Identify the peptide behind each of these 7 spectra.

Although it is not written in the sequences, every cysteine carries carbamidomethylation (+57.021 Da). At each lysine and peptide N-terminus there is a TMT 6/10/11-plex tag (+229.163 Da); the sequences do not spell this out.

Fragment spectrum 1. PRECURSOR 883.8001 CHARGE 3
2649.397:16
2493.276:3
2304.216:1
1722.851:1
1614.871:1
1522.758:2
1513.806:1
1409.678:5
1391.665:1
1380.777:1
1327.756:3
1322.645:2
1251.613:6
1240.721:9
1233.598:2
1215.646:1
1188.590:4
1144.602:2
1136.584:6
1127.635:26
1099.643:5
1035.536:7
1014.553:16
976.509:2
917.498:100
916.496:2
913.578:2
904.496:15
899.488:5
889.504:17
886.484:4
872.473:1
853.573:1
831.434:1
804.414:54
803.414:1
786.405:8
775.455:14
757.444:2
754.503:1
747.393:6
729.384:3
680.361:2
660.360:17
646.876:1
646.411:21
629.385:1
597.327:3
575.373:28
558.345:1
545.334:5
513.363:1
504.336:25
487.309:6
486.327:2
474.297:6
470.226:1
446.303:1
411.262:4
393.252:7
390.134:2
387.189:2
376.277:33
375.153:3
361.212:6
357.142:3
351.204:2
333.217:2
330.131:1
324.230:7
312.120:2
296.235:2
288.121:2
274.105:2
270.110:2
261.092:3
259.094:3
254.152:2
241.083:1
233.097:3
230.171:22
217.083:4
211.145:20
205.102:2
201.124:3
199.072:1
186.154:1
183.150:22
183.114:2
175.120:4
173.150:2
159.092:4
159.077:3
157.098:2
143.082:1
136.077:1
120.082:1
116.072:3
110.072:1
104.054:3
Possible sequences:
1) MLADSGLPIISADTMEEAAQK, 0.99
Share of listed intensity explained: 91%
Order not fixed by the main ion series: none
Explained peaks:
917.498 → b7
804.414 → b6
376.277 → y1
575.373 → y3
1127.635 → b9
504.336 → y2
183.150 → int(LP-CO)
230.171 → tag ion
646.411 → y4
211.145 → int(LP)
660.360 → b4
889.504 → a7
1014.553 → b8
2649.397 → precursor
904.496 → y6
775.455 → y5
1240.721 → b10
786.405 → b6-H2O
1035.536 → y7
324.230 → int(LPI)
747.393 → b5
474.297 → b2
361.212 → b1
1251.613 → y9
487.309 → y2-NH3
1136.584 → y8
545.334 → b3
899.488 → b7-H2O
1409.678 → y11
1099.643 → a9
411.262 → int(PIIS)
886.484 → y6-H2O
217.083 → int(DT)
261.092 → int(ME)
159.077 → int(SA)
597.327 → int(PIISAD)
233.097 → int(TM)
729.384 → b5-H2O
201.124 → int(IS)
259.094 → int(EE)
104.054 → M immonium
375.153 → int(SADT)
1327.756 → b11
205.102 → int(TM-CO)
274.105 → int(ADS)
387.189 → int(LADS)
1322.645 → y10
390.134 → int(MEE)
288.121 → int(ADT)
1233.598 → y9-H2O
333.217 → a1
312.120 → int(EEA-H2O)
1522.758 → y12
757.444 → y5-H2O
183.114 → int(IS-H2O)
270.110 → int(ADT-H2O)
486.327 → y2-H2O
558.345 → y3-NH3
1391.665 → y11-H2O
1513.806 → b13
629.385 → y4-NH3
330.131 → int(EEA)
199.072 → int(DT-H2O)
241.083 → int(EE-H2O)
446.303 → a2
1380.777 → b12-H2O
1614.871 → b14
143.082 → int(AA)

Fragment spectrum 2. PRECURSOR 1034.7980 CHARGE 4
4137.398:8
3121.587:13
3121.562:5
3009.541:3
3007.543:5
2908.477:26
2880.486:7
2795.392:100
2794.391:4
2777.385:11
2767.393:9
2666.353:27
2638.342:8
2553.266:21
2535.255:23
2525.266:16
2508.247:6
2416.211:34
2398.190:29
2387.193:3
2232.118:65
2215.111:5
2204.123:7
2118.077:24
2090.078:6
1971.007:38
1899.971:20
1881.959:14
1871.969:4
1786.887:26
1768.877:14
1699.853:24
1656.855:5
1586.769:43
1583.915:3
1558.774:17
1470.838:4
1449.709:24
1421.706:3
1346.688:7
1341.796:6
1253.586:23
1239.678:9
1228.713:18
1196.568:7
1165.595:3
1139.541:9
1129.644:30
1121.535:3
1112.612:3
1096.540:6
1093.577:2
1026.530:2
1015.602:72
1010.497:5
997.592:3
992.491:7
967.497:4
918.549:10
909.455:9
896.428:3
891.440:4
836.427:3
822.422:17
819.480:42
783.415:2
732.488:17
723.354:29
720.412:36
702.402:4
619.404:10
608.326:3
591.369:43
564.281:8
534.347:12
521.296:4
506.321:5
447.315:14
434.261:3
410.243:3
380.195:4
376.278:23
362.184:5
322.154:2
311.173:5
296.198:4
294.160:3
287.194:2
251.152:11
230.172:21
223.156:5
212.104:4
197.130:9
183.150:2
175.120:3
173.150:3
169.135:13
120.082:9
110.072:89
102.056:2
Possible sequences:
1) GFSSDVSTEGGPVHLSLAFNPSHLEIVNPVVEGSAK, 0.99
Share of listed intensity explained: 92%
Order not fixed by the main ion series: P12-V13, P21-S22
Explained peaks:
2795.392 → b25
110.072 → H immonium
1015.602 → y8
2232.118 → b20
1586.769 → b14
591.369 → y4
819.480 → y6
1971.007 → b18
720.412 → y5
2416.211 → b22
1129.644 → y9
2398.190 → b22-H2O
723.354 → b5
2666.353 → b24
2908.477 → b26
1786.887 → b16
2118.077 → b19
1699.853 → b15
1449.709 → b13
2535.255 → b23-H2O
376.278 → y1
1253.586 → b11
230.172 → tag ion
2553.266 → b23
1899.971 → b17
1228.713 → y10
822.422 → b6
1558.774 → a14
2525.266 → a23
1881.959 → b17-H2O
1768.877 → b16-H2O
447.315 → y2
169.135 → int(PV-CO)
3121.587 → b28
534.347 → y3
2777.385 → b25-H2O
251.152 → int(HL)
918.549 → y7
1139.541 → b9
120.082 → F immonium
2767.393 → a25
197.130 → int(PV)
909.455 → b7
2638.342 → a24
564.281 → int(PSHLE)
2204.123 → a20
2880.486 → a26
1196.568 → b10
992.491 → b8-H2O
1341.796 → y11
2090.078 → a19
362.184 → int(HLE-H2O)
3007.543 → b27
223.156 → int(HL-CO)
2215.111 → b20-NH3
311.173 → int(VNP)
1010.497 → b8
380.195 → int(HLE)
702.402 → y5-H2O
891.440 → b7-H2O
296.198 → int(PVV)
521.296 → b3
1871.969 → b35-H2O^2
1470.838 → y12
212.104 → int(NP)
997.592 → y8-H2O
1583.915 → y13
1421.706 → a13
434.261 → b2
1112.612 → y9-NH3
410.243 → y6^2
608.326 → b4
1121.535 → b9-H2O
322.154 → int(PSH)
287.194 → b1
102.056 → E immonium

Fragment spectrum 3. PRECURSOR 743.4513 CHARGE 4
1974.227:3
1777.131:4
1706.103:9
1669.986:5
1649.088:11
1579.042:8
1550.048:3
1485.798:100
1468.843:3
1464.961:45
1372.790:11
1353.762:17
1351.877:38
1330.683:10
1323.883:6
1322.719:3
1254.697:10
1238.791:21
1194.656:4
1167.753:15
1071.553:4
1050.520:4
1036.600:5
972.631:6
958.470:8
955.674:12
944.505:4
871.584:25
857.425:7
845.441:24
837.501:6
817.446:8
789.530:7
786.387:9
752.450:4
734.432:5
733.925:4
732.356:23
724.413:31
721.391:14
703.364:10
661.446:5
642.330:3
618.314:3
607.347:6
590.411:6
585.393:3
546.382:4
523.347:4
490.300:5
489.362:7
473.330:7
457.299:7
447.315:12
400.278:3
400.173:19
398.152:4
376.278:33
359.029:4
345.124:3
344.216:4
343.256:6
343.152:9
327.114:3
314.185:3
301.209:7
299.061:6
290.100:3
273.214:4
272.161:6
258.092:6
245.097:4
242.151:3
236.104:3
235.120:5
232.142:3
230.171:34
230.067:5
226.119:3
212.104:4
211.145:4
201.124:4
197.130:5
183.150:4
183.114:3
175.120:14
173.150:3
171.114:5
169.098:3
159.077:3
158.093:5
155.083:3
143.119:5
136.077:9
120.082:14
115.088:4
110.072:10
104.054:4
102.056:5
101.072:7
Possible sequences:
1) LIAAKPDAILIAGAGTGAALPHTTLR, 0.99
Share of listed intensity explained: 33%
Order not fixed by the main ion series: I2-K5, P6-D7, G15-T16, G17-A19, T23-L25
Explained peaks:
1464.961 → b10
1351.877 → b9
230.171 → tag ion
724.413 → y6
1238.791 → b8
1167.753 → b7
175.120 → y1
955.674 → b5
1649.088 → b12
110.072 → H immonium
1706.103 → b13
789.530 → b11^2
1323.883 → a9
837.501 → y7
343.256 → b1
158.093 → y1-NH3
490.300 → y4
1036.600 → y10
1777.131 → b14
1194.656 → y12
242.151 → int(IAG)
1322.719 → y14
1974.227 → b17-H2O
314.185 → y5^2

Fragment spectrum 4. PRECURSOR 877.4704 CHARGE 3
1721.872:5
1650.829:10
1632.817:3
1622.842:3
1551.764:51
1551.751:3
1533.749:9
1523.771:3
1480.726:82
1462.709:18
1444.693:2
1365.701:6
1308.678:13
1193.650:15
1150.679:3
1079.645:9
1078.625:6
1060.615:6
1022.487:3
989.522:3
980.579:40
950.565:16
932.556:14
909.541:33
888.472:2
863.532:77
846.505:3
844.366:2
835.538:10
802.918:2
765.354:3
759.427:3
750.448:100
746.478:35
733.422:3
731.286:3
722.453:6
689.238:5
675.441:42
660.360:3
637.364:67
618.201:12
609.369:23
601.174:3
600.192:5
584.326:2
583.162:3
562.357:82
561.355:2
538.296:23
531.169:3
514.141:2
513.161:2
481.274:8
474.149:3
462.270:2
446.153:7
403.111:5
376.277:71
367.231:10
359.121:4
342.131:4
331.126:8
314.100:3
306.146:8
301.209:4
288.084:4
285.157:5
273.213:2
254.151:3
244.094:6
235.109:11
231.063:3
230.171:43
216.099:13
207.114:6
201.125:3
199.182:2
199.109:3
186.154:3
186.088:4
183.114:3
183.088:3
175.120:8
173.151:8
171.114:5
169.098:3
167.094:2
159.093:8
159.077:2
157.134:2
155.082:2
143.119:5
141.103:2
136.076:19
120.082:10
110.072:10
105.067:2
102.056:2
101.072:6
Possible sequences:
1) HNGVLISQDDGDAVAYALWK, 0.99
Share of listed intensity explained: 87%
Order not fixed by the main ion series: none
Explained peaks:
750.448 → b5
1480.726 → b12
562.357 → y2
863.532 → b6
376.277 → y1
637.364 → b4
1551.764 → b13
230.171 → tag ion
675.441 → y3
980.579 → y6
746.478 → y4
909.541 → y5
538.296 → b3
609.369 → a4
136.076 → Y immonium
1462.709 → b12-H2O
950.565 → b7
1193.650 → b9
932.556 → b7-H2O
1308.678 → b10
216.099 → int(SQ)
235.109 → int(AY)
110.072 → H immonium
835.538 → a6
367.231 → b1
1650.829 → b14
1533.749 → b13-H2O
1079.645 → y7
481.274 → b2
331.126 → int(SQD)
159.093 → W immonium
306.146 → int(AYA)
446.153 → int(SQDD)
1365.701 → b11
207.114 → int(AY-CO)
1060.615 → b8-H2O
101.072 → Q immonium
1078.625 → b8
722.453 → a5
244.094 → int(QD)
1721.872 → b15
403.111 → int(DDGD)
143.119 → int(AV-CO)
171.114 → int(AV)
359.121 → int(QDD)
288.084 → int(DDG)
201.125 → int(IS)
1150.679 → y8
1632.817 → b14-H2O
1523.771 → a13
846.505 → b6-NH3
231.063 → int(DD)
733.422 → b5-NH3
1622.842 → a14
183.114 → int(IS-H2O)

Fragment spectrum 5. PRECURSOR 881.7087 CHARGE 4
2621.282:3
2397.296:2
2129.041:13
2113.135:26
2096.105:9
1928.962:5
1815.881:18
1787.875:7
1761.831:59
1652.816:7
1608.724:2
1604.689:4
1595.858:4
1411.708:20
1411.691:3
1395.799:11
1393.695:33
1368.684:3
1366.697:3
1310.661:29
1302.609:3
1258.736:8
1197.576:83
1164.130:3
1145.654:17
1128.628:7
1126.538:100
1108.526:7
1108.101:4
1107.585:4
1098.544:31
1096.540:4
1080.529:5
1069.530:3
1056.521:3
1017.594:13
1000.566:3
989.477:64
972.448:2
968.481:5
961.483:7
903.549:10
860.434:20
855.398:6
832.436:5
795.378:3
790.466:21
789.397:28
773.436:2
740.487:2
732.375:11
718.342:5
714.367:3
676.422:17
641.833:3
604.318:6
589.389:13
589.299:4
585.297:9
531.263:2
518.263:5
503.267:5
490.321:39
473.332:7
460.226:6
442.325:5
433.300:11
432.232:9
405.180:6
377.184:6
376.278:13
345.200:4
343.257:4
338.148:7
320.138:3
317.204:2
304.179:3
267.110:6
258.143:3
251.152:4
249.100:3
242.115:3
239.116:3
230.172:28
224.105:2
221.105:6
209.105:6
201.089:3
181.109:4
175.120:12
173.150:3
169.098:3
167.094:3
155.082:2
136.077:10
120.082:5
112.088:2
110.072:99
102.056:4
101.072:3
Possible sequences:
1) SDATQGAEHALTPSGYIAEHLQNLNSVGGK, 0.99
Share of listed intensity explained: 82%
Order not fixed by the main ion series: P13-G15, A18-E19
Explained peaks:
1126.538 → b9
110.072 → H immonium
1197.576 → b10
989.477 → b8
490.321 → y3
1393.695 → b12-H2O
1098.544 → a9
1310.661 → b11
230.172 → tag ion
789.397 → b6
2113.135 → y18
790.466 → y6
860.434 → b7
1411.708 → b12
1815.881 → b16
676.422 → y5
1145.654 → y9
376.278 → y1
589.389 → y4
2129.041 → b19
1017.594 → y8
732.375 → b5
433.300 → y2
1395.799 → y11
136.077 → Y immonium
903.549 → y7
432.232 → b2
2096.105 → y18-NH3
1258.736 → y10
1128.628 → y9-NH3
1787.875 → a16
338.148 → int(AEH)
1652.816 → b15
961.483 → a8
1108.526 → b9-H2O
267.110 → int(EH)
405.180 → int(PSGY)
209.105 → int(HA)
604.318 → b4
1928.962 → b17
503.267 → b3
518.263 → int(PSGYI)
832.436 → a7
1107.585 → y19^2
251.152 → int(HL)
102.056 → E immonium
589.299 → int(PSGYIA)
181.109 → int(HA-CO)
714.367 → b5-H2O
249.100 → int(EH-H2O)
101.072 → Q immonium
201.089 → int(AE)
1164.130 → y20^2
2621.282 → b23
1056.521 → b19-NH3^2
1000.566 → y8-NH3
320.138 → int(AEH-H2O)
239.116 → int(EH-CO)
242.115 → int(PSG)
317.204 → b1
773.436 → y6-NH3
224.105 → int(PSG-H2O)
972.448 → b8-NH3

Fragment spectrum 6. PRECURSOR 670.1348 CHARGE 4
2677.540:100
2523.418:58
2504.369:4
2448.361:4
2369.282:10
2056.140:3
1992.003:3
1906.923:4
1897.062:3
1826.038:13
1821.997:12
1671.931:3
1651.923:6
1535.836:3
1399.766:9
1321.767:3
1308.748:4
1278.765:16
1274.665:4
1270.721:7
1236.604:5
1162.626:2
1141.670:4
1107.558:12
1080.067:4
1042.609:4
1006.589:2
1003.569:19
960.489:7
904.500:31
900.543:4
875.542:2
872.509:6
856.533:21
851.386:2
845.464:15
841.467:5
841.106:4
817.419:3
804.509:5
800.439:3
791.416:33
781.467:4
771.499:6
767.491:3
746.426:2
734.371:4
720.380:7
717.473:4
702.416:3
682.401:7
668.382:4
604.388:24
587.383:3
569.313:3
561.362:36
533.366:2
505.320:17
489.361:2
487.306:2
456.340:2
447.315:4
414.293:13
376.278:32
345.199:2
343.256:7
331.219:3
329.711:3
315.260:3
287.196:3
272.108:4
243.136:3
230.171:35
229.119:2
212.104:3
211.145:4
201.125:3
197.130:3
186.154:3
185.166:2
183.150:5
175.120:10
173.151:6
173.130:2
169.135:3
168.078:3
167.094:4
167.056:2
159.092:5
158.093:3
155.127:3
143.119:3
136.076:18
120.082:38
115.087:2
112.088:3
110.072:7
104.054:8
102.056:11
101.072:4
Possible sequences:
1) GPKDWVEELRVELYEK, 0.99
Share of listed intensity explained: 25%
Order not fixed by the main ion series: P2-D4, L9-E12
Explained peaks:
230.171 → tag ion
376.278 → y1
856.533 → b4
136.076 → Y immonium
505.320 → y2
1278.765 → y8
1821.997 → y12
102.056 → E immonium
1399.766 → b8
1270.721 → b7
1651.923 → b10-NH3
159.092 → W immonium
1141.670 → b6
668.382 → y3
781.467 → y4
1042.609 → b5
112.088 → R-NH3 immonium
287.196 → b1
1897.062 → b12
487.306 → y2-H2O

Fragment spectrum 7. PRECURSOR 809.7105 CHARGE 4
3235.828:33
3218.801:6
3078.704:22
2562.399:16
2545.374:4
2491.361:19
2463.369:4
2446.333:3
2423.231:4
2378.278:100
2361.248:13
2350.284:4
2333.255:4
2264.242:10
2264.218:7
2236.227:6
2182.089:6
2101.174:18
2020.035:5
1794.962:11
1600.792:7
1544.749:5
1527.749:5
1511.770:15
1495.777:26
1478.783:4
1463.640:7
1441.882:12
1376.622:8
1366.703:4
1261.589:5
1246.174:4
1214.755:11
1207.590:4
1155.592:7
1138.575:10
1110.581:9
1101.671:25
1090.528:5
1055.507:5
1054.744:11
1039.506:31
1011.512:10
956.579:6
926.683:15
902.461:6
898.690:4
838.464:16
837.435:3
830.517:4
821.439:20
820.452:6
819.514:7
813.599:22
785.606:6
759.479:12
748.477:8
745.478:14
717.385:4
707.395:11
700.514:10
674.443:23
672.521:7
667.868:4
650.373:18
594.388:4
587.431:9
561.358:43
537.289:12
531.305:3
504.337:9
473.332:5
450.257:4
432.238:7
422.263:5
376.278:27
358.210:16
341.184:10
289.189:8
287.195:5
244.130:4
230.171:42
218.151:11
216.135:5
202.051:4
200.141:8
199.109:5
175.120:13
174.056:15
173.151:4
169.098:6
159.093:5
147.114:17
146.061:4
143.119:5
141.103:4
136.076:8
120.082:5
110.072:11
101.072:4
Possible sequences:
1) KILIQGNTDERGTSEYNLALGQK, 0.99
Share of listed intensity explained: 48%
Order not fixed by the main ion series: G6-D9, E10-E15
Explained peaks:
2378.278 → b17
561.358 → y3
230.171 → tag ion
3235.828 → precursor
376.278 → y1
674.443 → y4
813.599 → b3
2491.361 → b18
2101.174 → b15
2562.399 → b19
926.683 → b4
745.478 → y5
2361.248 → b17-NH3
1441.882 → b9
1794.962 → y14
1054.744 → b5
700.514 → b2
587.431 → b1
504.337 → y2
136.076 → Y immonium
672.521 → a2
2264.218 → b16
1155.592 → y19^2
2182.089 → y18
785.606 → a3
2236.227 → a16
2350.284 → a17
667.868 → y10-NH3^2
101.072 → Q immonium
2423.231 → y20
2545.374 → b19-NH3
2463.369 → a18
898.690 → a4

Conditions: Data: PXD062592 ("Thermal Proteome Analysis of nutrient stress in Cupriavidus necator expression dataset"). This one is from Cupriavidus necator H16. Proteolysis: trypsin. MS/MS acquired on Q Exactive. Fragment peaks have been charge-reduced to 1+ wherever their charge could be determined.